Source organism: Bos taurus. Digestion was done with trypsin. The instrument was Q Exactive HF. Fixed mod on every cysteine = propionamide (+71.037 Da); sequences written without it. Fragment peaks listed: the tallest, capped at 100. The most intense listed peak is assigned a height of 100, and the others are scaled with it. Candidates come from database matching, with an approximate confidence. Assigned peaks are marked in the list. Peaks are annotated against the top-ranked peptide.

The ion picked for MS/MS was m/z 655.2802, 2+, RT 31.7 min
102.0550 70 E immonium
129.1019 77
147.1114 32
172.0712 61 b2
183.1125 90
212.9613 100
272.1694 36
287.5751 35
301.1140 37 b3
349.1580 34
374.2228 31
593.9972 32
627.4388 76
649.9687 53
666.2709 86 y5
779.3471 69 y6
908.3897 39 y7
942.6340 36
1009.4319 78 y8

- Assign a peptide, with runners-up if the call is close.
  NGETELCMEGR
Posterior probability: 0.99

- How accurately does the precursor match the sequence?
  The theoretical m/z is 655.2792, which gives an error of +1.5 ppm.

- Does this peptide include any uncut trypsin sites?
  Zero.